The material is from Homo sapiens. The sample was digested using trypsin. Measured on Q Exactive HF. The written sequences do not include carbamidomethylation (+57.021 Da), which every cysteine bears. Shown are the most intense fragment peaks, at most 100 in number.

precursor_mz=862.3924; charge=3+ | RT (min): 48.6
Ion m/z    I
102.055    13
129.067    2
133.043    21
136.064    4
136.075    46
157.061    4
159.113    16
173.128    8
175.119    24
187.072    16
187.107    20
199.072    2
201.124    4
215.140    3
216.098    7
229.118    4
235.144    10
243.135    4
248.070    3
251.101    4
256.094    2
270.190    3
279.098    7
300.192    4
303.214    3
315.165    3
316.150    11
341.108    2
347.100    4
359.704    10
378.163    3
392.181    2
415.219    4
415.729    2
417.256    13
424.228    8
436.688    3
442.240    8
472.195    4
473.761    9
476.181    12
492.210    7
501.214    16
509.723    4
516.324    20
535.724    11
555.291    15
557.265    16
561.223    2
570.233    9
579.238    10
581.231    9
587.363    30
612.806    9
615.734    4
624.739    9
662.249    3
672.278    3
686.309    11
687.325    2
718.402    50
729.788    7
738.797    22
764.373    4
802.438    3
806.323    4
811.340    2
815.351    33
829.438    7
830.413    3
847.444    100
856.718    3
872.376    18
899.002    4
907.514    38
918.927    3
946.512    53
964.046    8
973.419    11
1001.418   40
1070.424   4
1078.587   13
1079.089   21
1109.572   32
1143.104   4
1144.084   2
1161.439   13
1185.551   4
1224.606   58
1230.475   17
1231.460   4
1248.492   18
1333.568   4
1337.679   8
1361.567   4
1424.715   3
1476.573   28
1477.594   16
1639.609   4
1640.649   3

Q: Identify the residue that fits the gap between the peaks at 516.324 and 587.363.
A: The peaks are 71.039 apart, matching alanine (A) with residue mass 71.037.

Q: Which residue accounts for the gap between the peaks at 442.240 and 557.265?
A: Peak-to-peak difference 115.025; matches aspartate (D), residue mass 115.027.

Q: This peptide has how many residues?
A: A total of 22 residues.

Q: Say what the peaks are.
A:
mz,ion
175.119,y1
303.214,y2
417.256,y3
516.324,y4
587.363,y5
718.402,y6
359.704,y6++
847.444,y7
424.228,y7++
946.512,y8
473.761,y8++
1109.572,y9
555.291,y9++
1224.606,y10
612.806,y10++
1337.679,y11
1424.715,y12
270.190,b2
442.240,b4
557.265,b5
686.309,b6
815.351,b7
872.376,b8
436.688,b8++
1001.418,b9
501.214,b9++
1161.439,b10
581.231,b10++
1248.492,b11
624.739,b11++
1361.567,b12
1476.573,b13
738.797,b13++
829.438,y7-H2O
830.413,y7-NH3
415.219,y7-H2O++
492.210,b9-H2O++
1230.475,b11-H2O
1231.460,b11-NH3
615.734,b11-H2O++
672.278,b12-H2O++
729.788,b13-H2O++
973.419,a9
1333.568,a12
856.718,precursor-NH3+++
173.128,internal-SI-CO
187.072,internal-EG
201.124,internal-SI
229.118,internal-ID
248.070,internal-CS
251.101,internal-DY-CO
279.098,internal-DY
316.150,internal-SID
347.100,internal-GEC
378.163,internal-DYV
392.181,internal-IDY
476.181,internal-CSID
102.055,imm E
133.043,imm C(cam)
136.075,imm Y

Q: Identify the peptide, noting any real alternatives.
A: LRGDDEEGECSIDYVEMAVNKR (firm)

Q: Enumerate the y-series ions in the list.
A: y1, y2, y3, y4, y5, y6, y7, y8, y9, y10, y11 and y12.

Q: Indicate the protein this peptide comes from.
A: Cytosolic 10-formyltetrahydrofolate dehydrogenase (ALDH1L1, O75891), residues 395 to 416.

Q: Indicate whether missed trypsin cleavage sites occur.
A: Count: 2. Location: after R2 and K21.